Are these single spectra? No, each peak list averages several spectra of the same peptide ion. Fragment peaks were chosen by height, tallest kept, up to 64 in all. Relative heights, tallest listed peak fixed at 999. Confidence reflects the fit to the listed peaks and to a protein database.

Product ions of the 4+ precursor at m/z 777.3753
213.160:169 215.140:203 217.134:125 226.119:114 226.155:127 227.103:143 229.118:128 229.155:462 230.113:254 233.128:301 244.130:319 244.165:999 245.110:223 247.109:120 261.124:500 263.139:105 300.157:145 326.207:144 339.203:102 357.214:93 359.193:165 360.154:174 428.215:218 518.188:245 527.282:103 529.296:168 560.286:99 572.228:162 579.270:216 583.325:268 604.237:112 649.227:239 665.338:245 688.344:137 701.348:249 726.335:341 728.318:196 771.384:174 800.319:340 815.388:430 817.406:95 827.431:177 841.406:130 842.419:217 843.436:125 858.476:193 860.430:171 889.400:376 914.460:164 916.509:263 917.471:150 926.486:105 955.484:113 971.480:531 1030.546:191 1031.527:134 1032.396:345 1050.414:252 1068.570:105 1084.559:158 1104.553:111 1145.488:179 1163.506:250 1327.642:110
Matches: {"PFDPNNDYSIPYIWGATAIGVNGDAVDPK": "99%"}
PTMs: none
Molecular formula: C142H204N34O45
Monoisotopic mass: 3105.4720 Da
Share of listed intensity explained: 42%
Bond coverage: 12 of 28
Protein: Spermidine/putrescine-binding periplasmic protein (potD, P0AFK9)
Peak assignments: 244.165 (y2), 971.480 (y10), 815.388 (y8), 1032.396 (b9-H2O), 800.319 (b7), 244.130 (int ATA), 230.113 (int GAT), 1050.414 (b9), 1163.506 (b10), 701.348 (y7), 1145.488 (b10-H2O), 360.154 (b3), 529.296 (y5), 359.193 (y3), 914.460 (y9), 1084.559 (y11), 688.344 (int PYIWGA), 226.155 (y2-H2O), 217.134 (a2), 226.119 (int ATA-H2O), 604.237 (int PNNDY), 560.286 (int PYIW), 357.214 (int ATAI)

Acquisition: Organism: Escherichia coli. Fragmentation | HCD.